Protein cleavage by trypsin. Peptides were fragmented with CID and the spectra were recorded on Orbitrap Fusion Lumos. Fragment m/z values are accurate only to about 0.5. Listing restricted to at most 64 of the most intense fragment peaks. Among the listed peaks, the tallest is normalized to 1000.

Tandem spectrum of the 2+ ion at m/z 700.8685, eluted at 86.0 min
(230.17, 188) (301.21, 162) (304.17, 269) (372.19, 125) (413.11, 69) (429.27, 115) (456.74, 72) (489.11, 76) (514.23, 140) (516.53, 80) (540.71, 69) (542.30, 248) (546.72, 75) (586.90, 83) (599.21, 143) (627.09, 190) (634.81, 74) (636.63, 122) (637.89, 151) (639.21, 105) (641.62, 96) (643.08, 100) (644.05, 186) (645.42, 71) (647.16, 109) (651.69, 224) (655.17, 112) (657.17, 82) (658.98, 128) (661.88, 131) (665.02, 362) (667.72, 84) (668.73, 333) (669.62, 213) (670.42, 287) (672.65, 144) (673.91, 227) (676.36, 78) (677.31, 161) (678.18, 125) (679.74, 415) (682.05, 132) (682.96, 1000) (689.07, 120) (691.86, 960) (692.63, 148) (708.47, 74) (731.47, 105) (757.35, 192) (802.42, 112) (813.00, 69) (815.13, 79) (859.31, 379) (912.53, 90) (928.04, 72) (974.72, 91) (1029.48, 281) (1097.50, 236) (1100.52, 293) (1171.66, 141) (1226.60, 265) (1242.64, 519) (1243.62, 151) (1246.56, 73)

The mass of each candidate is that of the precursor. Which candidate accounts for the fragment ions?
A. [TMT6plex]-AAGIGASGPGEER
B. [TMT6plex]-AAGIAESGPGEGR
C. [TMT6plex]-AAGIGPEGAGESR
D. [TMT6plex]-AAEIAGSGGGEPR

A ([TMT6plex]-AAGIGASGPGEER). b and y ions that find a matching peak: 17 for A, 9 for B, 10 for C and 6 for D.

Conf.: 0.99
Fragment assignments: 301.21 b1, 304.17 y2, 372.19 b2, 429.27 b3, 542.30 b4, 599.21 b5, 670.42 b6, 691.86 parent-H2O²⁺, 757.35 b7, 802.42 y8, 859.31 y9, 1029.48 y11, 1097.50 b11, 1100.52 y12, 1226.60 b12